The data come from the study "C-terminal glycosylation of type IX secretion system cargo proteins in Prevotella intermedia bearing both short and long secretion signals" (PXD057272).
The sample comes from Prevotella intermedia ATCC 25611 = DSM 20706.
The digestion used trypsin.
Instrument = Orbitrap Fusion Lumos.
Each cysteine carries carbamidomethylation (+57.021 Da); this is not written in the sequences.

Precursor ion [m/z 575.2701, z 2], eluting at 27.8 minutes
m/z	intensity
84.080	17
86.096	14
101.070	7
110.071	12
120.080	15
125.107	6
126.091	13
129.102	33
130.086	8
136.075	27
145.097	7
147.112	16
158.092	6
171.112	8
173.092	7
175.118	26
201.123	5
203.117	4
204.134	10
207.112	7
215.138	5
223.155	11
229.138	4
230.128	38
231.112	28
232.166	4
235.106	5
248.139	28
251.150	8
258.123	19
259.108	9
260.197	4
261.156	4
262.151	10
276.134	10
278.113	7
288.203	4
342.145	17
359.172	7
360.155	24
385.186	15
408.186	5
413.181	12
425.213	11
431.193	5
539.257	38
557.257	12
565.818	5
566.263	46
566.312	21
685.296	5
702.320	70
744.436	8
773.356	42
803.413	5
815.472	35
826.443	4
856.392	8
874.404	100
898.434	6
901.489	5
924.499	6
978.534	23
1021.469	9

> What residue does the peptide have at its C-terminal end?
Arginine, symbol R.

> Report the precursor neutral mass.
1148.526 Da, calculated as (m/z − 1.00728) × 2.

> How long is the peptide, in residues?
Residues: 9.

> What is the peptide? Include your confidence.
QFTAYNYSR (0.99)

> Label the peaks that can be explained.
[(175.118, "y1"), (262.151, "y2"), (425.213, "y3"), (539.257, "y4"), (702.320, "y5"), (773.356, "y6"), (874.404, "y7"), (1021.469, "y8"), (276.134, "b2"), (158.092, "y1-NH3"), (408.186, "y3-NH3"), (685.296, "y5-NH3"), (856.392, "y7-H2O"), (258.123, "b2-H2O"), (259.108, "b2-NH3"), (359.172, "b3-H2O"), (360.155, "b3-NH3"), (431.193, "b4-NH3"), (101.070, "a1"), (248.139, "a2"), (566.263, "parent-H2O++"), (145.097, "internal-TA-CO"), (173.092, "internal-TA"), (207.112, "internal-AY-CO"), (235.106, "internal-AY"), (278.113, "internal-YN"), (120.080, "immonium F"), (136.075, "immonium Y")]

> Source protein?
Endonuclease MutS2 (mutS2, A0A2M8TJ89), residues 778 to 786.

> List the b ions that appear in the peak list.
b2.

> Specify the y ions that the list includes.
y1, y2, y3, y4, y5, y6, y7 and y8.